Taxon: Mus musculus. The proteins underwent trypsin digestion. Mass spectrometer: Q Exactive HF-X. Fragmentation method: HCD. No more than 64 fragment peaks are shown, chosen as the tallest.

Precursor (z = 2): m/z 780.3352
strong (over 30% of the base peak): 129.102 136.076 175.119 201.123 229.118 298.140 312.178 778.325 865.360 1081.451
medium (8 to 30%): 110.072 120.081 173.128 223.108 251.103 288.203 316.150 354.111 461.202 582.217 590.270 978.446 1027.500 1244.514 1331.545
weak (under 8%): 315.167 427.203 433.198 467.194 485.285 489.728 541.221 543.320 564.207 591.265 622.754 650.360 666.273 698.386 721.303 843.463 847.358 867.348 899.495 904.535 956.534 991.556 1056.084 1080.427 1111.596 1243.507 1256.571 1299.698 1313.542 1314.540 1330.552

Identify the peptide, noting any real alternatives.
DLSYCLSGMYDHR
Reliability: 99%
Not ruled out: nothing close

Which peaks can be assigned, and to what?
  175.119 y1 +R
  312.178 y2 +H
  427.203 y3 +D
  590.270 y4 +Y
  721.303 y5 +M
  778.325 y6 +G
  865.360 y7 +S
  978.446 y8 +L
  489.728 y8++
  1081.451 y9 +C
  541.221 y9++
  1244.514 y10 +Y
  622.754 y10++
  1331.545 y11 +S
  666.273 y11++
  229.118 b2 +DL
  316.150 b3 +S
  582.217 b5 +YC
  847.358 y7-H2O
  1313.542 y11-H2O
  1314.540 y11-NH3
  298.140 b3-H2O
  461.202 b4-H2O
  564.207 b5-H2O
  201.123 a2
  223.108 internal SY-CO
  251.103 internal SY
  354.111 internal SYC
  467.194 internal LSYC
  110.072 H immonium
  136.076 Y immonium